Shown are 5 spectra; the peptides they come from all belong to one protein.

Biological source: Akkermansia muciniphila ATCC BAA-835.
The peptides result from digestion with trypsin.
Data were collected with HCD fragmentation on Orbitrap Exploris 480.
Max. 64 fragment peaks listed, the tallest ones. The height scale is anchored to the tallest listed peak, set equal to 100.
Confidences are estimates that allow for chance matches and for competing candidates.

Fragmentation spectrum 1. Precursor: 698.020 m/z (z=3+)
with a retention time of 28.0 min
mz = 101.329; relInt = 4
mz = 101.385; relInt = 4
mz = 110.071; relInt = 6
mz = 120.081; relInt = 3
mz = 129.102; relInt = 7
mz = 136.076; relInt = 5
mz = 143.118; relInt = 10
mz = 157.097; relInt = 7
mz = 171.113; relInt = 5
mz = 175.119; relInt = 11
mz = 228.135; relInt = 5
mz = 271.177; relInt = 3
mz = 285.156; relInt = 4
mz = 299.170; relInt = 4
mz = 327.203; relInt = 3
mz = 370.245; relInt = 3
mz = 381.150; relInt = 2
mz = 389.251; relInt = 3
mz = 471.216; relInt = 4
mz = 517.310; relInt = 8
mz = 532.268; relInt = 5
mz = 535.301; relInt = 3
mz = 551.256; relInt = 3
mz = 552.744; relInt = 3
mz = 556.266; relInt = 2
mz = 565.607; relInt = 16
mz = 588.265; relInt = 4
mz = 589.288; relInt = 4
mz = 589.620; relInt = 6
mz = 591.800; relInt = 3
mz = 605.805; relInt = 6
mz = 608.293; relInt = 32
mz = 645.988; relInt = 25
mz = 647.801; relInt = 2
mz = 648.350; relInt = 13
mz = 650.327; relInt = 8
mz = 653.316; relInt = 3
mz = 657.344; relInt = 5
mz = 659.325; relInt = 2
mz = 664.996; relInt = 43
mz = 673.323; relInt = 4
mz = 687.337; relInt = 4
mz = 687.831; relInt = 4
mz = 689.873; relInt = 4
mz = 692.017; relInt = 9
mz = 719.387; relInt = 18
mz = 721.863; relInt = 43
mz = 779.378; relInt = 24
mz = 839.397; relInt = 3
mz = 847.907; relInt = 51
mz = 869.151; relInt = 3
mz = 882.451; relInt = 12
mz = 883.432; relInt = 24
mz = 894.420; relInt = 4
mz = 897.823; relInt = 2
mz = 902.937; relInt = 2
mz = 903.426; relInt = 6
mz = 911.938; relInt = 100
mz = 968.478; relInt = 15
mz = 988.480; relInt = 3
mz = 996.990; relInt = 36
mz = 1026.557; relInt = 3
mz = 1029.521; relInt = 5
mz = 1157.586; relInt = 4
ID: VGIGAHDERGAFYAMQTLR
Reliability: confident
Alternatives: -
Interpreted peaks:
110.071 → Imm-H
120.081 → Imm-F
129.102 → a2
136.076 → Imm-Y
143.118 → int(GI-CO)
157.097 → b2
171.113 → int(GI)
175.119 → y1
228.135 → int(GIG)
271.177 → y2-NH3
299.170 → int(GIGA)
327.203 → b4
381.150 → int(GAHD)
389.251 → y3
517.310 → y4
532.268 → b11^2
535.301 → b6
605.805 → b12^2
608.293 → y16^3
645.988 → y17^3
648.350 → y5
650.327 → b7
657.344 → y11^2
664.996 → y18^3
687.337 → b13^2
692.017 → precursor-H2O^3
719.387 → y6
721.863 → y12^2
779.378 → b8
839.397 → y14-NH3^2
847.907 → y14^2
882.451 → y7
883.432 → y15^2
894.420 → b17-NH3^2
903.426 → y16-NH3^2
911.938 → y16^2
968.478 → y17^2
988.480 → y18-NH3^2
996.990 → y18^2
1029.521 → y8
1157.586 → y10

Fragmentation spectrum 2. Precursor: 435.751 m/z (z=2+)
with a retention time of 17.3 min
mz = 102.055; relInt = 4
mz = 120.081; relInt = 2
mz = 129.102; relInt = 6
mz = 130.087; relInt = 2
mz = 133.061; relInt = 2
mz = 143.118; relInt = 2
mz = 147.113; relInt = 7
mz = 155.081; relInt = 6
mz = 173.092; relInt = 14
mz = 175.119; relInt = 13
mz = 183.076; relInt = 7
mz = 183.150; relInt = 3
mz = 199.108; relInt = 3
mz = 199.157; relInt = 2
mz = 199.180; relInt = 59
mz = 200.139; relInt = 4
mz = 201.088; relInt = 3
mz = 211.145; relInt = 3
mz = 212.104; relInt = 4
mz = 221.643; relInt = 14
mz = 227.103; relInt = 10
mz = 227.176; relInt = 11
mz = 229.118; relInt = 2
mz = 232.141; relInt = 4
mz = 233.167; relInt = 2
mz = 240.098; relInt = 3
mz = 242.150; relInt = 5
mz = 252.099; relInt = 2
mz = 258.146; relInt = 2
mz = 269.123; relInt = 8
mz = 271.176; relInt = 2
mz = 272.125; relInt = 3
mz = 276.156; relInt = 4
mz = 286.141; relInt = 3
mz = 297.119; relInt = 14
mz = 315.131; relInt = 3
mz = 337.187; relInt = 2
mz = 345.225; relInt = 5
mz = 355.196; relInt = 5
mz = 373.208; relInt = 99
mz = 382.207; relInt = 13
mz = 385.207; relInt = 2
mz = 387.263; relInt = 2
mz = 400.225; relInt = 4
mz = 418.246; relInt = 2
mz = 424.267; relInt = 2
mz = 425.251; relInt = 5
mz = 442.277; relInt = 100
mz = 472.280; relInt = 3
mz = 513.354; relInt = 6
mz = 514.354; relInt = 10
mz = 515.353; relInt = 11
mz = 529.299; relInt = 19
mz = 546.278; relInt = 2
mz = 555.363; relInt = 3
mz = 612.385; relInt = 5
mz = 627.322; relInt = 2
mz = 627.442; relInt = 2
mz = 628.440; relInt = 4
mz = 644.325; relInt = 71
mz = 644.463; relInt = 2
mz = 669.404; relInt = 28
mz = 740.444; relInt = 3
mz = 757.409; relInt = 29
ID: LLDGVPEK
Reliability: confident
Alternatives: -
Interpreted peaks:
102.055 → Imm-E
129.102 → y1-H2O
130.087 → y1-NH3
147.113 → y1
199.108 → int(PE-CO)
199.180 → a2
227.103 → int(PE)
227.176 → b2
229.118 → int(LD)
258.146 → y2-H2O
272.125 → int(DGV)
276.156 → y2
286.141 → int(LDG)
355.196 → y3-H2O
373.208 → y3
385.207 → int(LDGV)
472.280 → y4
529.299 → y5
644.325 → y6
757.409 → y7

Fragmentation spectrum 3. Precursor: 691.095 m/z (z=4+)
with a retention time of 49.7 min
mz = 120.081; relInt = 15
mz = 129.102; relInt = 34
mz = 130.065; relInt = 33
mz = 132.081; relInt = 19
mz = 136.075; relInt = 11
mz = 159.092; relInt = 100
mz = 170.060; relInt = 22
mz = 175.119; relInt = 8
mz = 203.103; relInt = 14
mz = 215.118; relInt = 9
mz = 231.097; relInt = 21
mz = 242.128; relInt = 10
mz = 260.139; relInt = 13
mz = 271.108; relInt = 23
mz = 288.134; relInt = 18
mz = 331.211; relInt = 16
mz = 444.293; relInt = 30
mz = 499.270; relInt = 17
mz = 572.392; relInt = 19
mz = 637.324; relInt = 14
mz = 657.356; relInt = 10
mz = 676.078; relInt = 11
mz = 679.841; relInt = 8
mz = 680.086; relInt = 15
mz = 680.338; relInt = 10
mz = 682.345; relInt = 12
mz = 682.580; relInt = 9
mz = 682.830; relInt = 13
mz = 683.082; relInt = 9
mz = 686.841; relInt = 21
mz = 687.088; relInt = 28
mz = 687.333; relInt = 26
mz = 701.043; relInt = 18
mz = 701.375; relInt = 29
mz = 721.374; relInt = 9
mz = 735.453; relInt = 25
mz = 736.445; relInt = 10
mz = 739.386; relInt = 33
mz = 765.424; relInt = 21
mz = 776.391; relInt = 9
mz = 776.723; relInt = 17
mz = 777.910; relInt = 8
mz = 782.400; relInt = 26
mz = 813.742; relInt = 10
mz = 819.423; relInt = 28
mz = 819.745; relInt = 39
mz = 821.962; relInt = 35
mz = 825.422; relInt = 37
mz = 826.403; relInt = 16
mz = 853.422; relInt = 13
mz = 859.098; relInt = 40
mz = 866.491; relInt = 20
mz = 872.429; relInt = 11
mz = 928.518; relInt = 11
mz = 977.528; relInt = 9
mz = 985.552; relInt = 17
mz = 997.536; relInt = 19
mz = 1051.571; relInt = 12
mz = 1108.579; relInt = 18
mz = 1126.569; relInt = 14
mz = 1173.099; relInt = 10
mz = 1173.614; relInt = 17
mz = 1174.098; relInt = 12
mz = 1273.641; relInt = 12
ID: WTEEDMNNVIKKFEMMYKLGVR
Reliability: confident
Alternatives: -
Interpreted peaks:
120.081 → Imm-F
136.075 → Imm-Y
159.092 → Imm-W
175.119 → y1
203.103 → int(TE-CO)
231.097 → int(TE)
260.139 → a2
288.134 → b2
331.211 → y3
444.293 → y4
499.270 → y8^2
572.392 → y5
637.324 → y10^2
657.356 → y16^3
686.841 → precursor-NH3^4
687.088 → precursor-NH3^4 13C
687.333 → precursor-NH3^4 13C2
701.043 → y17^3
701.375 → y11^2
735.453 → y6
739.386 → y18^3
765.424 → y12^2
782.400 → y19^3
821.962 → y13^2
825.422 → y20^3
859.098 → y21^3
866.491 → y7
928.518 → y15^2
985.552 → y16^2
997.536 → y8
1108.579 → y18^2
1126.569 → y9
1173.099 → y19^2
1273.641 → y10

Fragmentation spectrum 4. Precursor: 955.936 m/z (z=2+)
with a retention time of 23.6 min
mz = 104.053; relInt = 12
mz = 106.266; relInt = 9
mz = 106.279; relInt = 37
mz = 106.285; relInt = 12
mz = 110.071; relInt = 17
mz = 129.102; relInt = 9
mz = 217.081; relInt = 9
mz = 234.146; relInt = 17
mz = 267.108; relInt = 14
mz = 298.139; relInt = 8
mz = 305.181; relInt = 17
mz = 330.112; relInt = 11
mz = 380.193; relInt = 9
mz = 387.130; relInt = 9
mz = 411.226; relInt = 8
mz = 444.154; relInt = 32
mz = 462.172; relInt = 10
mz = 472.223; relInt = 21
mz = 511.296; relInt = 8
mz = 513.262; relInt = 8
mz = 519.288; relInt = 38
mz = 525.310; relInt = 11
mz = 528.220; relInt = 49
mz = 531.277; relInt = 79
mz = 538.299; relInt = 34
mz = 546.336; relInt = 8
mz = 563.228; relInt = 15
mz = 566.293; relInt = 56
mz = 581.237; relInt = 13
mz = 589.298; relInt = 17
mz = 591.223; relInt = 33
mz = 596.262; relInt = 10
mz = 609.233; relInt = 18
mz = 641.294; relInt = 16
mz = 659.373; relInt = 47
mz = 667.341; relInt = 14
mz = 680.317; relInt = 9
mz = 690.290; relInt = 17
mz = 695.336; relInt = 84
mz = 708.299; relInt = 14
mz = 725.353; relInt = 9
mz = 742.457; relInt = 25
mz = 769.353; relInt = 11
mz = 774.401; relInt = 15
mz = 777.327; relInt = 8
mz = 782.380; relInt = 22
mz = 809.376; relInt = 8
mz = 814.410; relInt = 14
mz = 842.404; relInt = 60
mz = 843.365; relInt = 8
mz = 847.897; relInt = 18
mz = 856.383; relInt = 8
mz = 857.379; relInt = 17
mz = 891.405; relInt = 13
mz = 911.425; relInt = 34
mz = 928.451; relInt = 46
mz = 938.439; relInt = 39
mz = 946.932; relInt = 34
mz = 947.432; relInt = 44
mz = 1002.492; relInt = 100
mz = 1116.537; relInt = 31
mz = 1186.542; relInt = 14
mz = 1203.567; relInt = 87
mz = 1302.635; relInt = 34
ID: ESMGGFVSNPMDKPEASK
Reliability: confident
Alternatives: -
Interpreted peaks:
104.053 → Imm-M
129.102 → y1-H2O
217.081 → b2
234.146 → y2
298.139 → int(PEA)
305.181 → y3
330.112 → b3-H2O
387.130 → b4-H2O
444.154 → b5-H2O
462.172 → b5
472.223 → int(PMDK)
513.262 → y5-H2O
531.277 → y5
581.237 → a6
591.223 → b6-H2O
609.233 → b6
659.373 → y6
690.290 → b7-H2O
708.299 → b7
725.353 → y13^2
774.401 → y7
777.327 → b8-H2O
782.380 → y15^2
847.897 → y16^2
891.405 → y17^2
946.932 → precursor-H2O^2
947.432 → precursor-NH3^2
1002.492 → y9
1116.537 → y10
1186.542 → y11-NH3
1203.567 → y11
1302.635 → y12

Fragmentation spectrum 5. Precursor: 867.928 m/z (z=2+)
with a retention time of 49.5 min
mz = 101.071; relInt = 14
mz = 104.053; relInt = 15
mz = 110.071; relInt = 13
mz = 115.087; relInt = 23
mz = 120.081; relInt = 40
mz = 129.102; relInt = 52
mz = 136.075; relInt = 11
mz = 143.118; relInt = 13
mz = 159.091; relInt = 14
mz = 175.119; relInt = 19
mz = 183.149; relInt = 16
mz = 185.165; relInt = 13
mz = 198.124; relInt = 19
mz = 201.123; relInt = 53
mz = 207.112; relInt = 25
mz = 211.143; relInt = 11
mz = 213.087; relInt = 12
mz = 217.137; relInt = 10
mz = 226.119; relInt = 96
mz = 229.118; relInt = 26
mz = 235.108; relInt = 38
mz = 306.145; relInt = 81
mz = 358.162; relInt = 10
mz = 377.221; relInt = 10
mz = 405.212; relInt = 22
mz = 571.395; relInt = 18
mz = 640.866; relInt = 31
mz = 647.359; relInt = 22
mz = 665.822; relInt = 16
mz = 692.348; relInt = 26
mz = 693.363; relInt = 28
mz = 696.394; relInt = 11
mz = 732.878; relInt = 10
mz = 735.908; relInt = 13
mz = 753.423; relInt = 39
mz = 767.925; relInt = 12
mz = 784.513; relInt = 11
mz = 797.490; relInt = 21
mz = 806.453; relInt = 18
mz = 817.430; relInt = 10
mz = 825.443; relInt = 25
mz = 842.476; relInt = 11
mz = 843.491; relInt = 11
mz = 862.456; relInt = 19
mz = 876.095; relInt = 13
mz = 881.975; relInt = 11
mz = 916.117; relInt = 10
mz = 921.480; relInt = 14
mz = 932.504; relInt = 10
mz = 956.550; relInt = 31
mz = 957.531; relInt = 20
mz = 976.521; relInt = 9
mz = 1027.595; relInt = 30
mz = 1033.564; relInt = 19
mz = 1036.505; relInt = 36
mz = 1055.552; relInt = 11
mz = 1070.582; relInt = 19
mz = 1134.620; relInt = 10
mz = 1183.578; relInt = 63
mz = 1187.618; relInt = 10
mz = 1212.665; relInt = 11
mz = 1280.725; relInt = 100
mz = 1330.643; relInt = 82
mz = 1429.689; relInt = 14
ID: SFAVFFDDIFGEGKR
Reliability: confident
Alternatives: -
Interpreted peaks:
120.081 → Imm-F
175.119 → y1
207.112 → a2
235.108 → b2
306.145 → b3
377.221 → a4
405.212 → b4
665.822 → y11^2
693.363 → y6
806.453 → y7
921.480 → y8
1036.505 → y9
1183.578 → y10
1330.643 → y11

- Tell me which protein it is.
  Hyalurononglucosaminidase (Amuc_0052, B2ULA9).

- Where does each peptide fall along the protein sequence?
  LLDGVPEK (62-69), VGIGAHDERGAFYAMQTLR (83-101), WTEEDMNNVIKKFEMMYKLGVR (212-233), SFAVFFDDIFGEGKR (234-248), ESMGGFVSNPMDKPEASK (365-382).

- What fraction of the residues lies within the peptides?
  That is 82 of 953 residues, so 9%.